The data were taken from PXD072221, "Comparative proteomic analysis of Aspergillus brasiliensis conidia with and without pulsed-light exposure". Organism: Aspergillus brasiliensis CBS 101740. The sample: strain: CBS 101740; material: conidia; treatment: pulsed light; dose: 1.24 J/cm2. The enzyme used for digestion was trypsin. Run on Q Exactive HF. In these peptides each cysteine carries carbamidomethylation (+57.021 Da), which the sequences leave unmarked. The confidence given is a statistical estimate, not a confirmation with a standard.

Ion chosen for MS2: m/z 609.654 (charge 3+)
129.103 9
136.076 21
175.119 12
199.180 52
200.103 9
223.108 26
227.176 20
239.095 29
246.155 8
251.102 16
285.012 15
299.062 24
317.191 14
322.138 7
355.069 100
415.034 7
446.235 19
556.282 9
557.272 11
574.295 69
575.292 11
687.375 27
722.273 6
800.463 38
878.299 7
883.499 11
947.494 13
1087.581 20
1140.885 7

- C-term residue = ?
  The residue is arginine (R).

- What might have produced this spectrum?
  IISYAQGFM[Oxidation]LIQEAAR (confidence 0.99)

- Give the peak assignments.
  136.076 Imm-Y
175.119 y1
199.180 a2
200.103 int AQ
223.108 int SY-CO
227.176 b2
246.155 y2
251.102 int SY
317.191 y3
322.138 int SYA
446.235 y4
556.282 y5-H2O
557.272 y5-NH3
574.295 y5
687.375 y6
800.463 y7
883.499 y8-CH4SO
947.494 y8
1087.581 y10-CH4SO

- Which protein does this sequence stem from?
  6-phosphogluconate dehydrogenase, decarboxylating (ASPBRDRAFT_70964, A0A1L9V0W5), residues 350 to 365.